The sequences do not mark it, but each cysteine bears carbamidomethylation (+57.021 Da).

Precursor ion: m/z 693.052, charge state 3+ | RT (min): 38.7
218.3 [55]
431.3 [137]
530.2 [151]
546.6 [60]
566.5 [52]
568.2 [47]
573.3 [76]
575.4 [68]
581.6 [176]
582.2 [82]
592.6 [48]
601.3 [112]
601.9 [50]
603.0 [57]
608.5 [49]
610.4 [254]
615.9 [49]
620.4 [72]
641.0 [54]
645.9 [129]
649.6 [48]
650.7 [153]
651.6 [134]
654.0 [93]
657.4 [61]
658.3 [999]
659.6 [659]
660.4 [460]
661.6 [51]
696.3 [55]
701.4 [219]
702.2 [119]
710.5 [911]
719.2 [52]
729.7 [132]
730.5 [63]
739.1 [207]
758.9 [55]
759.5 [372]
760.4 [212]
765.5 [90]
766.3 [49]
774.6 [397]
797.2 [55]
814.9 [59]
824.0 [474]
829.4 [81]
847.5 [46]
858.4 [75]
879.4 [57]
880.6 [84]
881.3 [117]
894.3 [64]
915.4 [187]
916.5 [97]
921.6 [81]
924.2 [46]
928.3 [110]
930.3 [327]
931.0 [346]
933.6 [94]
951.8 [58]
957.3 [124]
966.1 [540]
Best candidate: VLTGTKDNVYAGVTGAVNVAK (99%)
Modifications: none
Formula: C91H153N25O30
Share of listed intensity explained: 61%
Backbone bonds with an ion: 12 of 20
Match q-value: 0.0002
Precursor neutral mass: 2076.134 Da
Marked peaks:
431.3: y4
530.2: y5
601.3: y6
658.3: y7
759.5: y8
858.4: y9
915.4: y10
575.4: y12^2+
829.4: b8
581.6: b11^2+
610.4: b12^2+
710.5: b14^2+
739.1: b15^2+
774.6: b16^2+
824.0: b17^2+
881.3: b18^2+
930.3: b19^2+
966.1: b20^2+
650.7: b13-H2O^2+
701.4: b14-H2O^2+
765.5: b16-H2O^2+
921.6: b19-H2O^2+
760.4: y8 M+1
916.5: y10 M+1

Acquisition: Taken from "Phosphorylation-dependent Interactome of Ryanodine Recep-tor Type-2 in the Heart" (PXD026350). Sample origin: Mus musculus. Sample details: material: heart ventricle lysate. The digestion used trypsin. Acquisition: CID on LTQ Orbitrap Discovery. Fragment tolerance: 0.5 m/z.